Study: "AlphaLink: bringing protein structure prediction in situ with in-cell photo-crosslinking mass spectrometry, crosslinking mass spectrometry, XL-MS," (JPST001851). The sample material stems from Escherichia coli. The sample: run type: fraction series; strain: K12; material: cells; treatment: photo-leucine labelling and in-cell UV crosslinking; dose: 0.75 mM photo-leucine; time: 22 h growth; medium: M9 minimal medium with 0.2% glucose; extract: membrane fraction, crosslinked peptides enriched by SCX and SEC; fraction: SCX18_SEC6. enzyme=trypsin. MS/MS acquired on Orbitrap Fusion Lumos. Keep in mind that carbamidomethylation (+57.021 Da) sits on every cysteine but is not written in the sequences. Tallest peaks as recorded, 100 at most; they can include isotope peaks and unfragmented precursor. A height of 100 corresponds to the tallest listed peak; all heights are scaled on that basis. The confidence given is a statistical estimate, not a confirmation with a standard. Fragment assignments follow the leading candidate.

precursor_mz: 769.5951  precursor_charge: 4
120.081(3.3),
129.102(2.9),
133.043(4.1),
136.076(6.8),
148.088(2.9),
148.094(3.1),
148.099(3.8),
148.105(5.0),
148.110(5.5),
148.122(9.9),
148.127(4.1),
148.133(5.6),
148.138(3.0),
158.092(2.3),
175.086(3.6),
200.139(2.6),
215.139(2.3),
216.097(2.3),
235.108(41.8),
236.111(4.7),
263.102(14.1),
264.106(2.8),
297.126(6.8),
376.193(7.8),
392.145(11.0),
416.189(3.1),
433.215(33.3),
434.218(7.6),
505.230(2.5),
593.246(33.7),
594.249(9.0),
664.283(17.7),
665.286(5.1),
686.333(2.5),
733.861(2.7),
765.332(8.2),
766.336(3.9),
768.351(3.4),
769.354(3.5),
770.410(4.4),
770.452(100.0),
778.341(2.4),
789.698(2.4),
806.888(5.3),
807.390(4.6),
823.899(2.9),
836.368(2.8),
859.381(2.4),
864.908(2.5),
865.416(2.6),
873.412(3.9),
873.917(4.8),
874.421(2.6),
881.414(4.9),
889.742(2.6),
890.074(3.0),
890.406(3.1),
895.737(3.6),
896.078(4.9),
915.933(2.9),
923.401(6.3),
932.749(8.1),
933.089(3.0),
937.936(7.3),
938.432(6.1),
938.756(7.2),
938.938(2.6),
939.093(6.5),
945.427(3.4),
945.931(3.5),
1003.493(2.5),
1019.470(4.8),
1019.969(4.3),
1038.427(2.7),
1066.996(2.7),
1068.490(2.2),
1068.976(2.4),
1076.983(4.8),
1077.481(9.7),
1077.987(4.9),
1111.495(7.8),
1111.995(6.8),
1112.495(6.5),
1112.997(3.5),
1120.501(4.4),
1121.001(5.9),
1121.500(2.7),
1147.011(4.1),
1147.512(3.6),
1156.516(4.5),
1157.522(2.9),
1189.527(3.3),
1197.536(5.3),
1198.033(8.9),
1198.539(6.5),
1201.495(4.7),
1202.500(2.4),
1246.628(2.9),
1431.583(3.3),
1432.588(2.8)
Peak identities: [(376.193, "y4"), (433.215, "y5 +G"), (593.246, "y6 +C"), (297.126, "y6++"), (664.283, "y7 +A"), (765.332, "y8 +T"), (836.368, "y9 +A"), (923.401, "y10 +S"), (1038.427, "y11 +D"), (1201.495, "y12 +Y"), (1431.583, "y14 +TE"), (263.102, "b2 +DF"), (392.145, "b3 +E"), (505.230, "b4 +L"), (873.412, "b15++"), (937.936, "b16++ +E"), (1019.470, "b17++ +Y"), (1076.983, "b18++ +D"), (1120.501, "b19++ +S"), (158.092, "y1-NH3"), (416.189, "y5-NH3"), (864.908, "b15-NH3++"), (1111.495, "b19-H2O++"), (1147.011, "b20-H2O++"), (1197.536, "b21-H2O++"), (1198.033, "b21-NH3++"), (235.108, "a2"), (120.081, "Imm-F"), (133.043, "Imm-C(cam)"), (136.076, "Imm-Y"), (236.111, "a2 isotope"), (264.106, "b2 isotope"), (434.218, "y5 isotope"), (594.249, "y6 isotope"), (665.286, "y7 isotope"), (766.336, "y8 isotope"), (865.416, "b15-NH3++ isotope"), (873.917, "b15++ isotope"), (874.421, "b15++ 2nd isotope"), (938.432, "b16++ isotope"), (938.938, "b16++ 2nd isotope"), (1019.969, "b17++ isotope"), (1077.481, "b18++ isotope"), (1077.987, "b18++ 2nd isotope"), (1111.995, "b19-H2O++ isotope"), (1112.495, "b19-H2O++ 2nd isotope"), (1112.997, "b19-H2O++ 3rd isotope"), (1121.001, "b19++ isotope"), (1121.500, "b19++ 2nd isotope"), (1147.512, "b20-H2O++ isotope"), (1198.539, "b21-NH3++ isotope"), (1202.500, "y12 isotope"), (1432.588, "y14 isotope")]
Peptide: DFELNGGIRLDNYHTEYDSATACGGSGR
How sure: 99%
Competing matches: none
Modified residues: only the fixed ones | Error: +2.9 ppm | Intensity explained: 58% | Source protein: Catecholate siderophore receptor Fiu (fiu, Q8X7W7) | Residues: 459-486 | Taxon: Escherichia coli | Measured neutral mass: 3074.351 Da | Stretches of unproven order: D1-F2, N5-H14, G25-R28